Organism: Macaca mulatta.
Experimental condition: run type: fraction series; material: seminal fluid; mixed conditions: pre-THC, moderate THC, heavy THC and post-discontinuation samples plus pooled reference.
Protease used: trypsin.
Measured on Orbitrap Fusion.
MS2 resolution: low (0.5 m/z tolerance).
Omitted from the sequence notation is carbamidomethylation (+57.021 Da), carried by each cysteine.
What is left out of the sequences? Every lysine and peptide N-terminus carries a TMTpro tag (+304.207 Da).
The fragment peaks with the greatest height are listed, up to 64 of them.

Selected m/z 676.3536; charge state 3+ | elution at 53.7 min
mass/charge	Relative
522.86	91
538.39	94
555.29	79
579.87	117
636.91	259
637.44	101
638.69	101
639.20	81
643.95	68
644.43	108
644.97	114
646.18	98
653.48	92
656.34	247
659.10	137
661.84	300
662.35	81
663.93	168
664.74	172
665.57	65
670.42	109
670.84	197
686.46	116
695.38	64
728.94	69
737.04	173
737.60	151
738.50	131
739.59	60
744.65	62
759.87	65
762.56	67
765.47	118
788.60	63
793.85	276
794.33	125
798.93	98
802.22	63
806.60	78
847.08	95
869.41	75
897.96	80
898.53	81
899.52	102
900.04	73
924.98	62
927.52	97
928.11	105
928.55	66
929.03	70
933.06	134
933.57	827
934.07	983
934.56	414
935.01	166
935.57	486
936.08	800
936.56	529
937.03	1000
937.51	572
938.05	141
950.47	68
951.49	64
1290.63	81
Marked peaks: b3++ at 522.86 | y4 at 555.29 | b4++ at 579.87 | b5++ or y10-H2O++ at 636.91 | y5 at 656.34 | parent-H2O+++ at 670.42 | b6++ at 686.46 | b7++ at 737.04 | b1 at 737.60 | b8++ at 765.47 | b9++ at 847.08 | y7 at 869.41 | y10 at 1290.63
Candidates, best first:
1) KCFNNVTGYCR | 0.99
Elemental formula: C75[13C]14H141N21[15N]4O24S2
Calculated mass: 2026.0374 Da
Explained intensity: 14%
Bonds covered: 7 of 10
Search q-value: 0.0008
Protein: Beta-defensin (EGK_02552, A0A8J8XVF9)
Location: 23-33
Organism: Macaca mulatta